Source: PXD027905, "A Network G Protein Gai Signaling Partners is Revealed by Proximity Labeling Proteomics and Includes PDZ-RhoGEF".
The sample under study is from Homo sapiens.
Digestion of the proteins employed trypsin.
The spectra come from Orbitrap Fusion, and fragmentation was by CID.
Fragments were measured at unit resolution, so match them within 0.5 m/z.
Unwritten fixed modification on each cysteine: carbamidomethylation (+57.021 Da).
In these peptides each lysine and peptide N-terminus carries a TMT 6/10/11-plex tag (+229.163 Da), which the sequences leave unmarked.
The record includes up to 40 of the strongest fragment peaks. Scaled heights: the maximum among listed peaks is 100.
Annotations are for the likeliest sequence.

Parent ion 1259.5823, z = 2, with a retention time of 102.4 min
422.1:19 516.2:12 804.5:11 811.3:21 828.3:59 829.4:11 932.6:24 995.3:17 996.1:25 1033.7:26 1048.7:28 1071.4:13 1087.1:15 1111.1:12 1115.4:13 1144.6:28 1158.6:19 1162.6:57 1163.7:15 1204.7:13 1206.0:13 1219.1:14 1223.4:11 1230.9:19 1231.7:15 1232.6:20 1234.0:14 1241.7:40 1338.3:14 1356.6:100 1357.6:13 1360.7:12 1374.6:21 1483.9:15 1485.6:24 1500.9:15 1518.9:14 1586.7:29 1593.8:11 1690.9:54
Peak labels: 804.5 -> b6; 828.3 -> y6; 829.4 -> y6 13C; 932.6 -> b7; 1033.7 -> b8; 1071.4 -> y9; 1144.6 -> b9-H2O; 1158.6 -> y10; 1162.6 -> b9; 1163.7 -> b9 13C; 1241.7 -> b10-H2O; 1356.6 -> y12; 1357.6 -> y12 13C; 1360.7 -> b11; 1485.6 -> y13; 1500.9 -> b13-H2O; 1518.9 -> b13; 1586.7 -> y14; 1690.9 -> b15
Best candidate: LSSLSSQTEPTSAGDQYDCSR (confidence 90%)
Modified residues: only the fixed ones
Calculated mass: 2517.1492 Da
Cleavages seen: 8 of 20
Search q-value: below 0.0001
Protein: Uncharacterized protein KIAA1671 (KIAA1671, Q9BY89)
Protein positions: 1572-1592
Protein's organism: Homo sapiens
Neutral mass: 2517.150 Da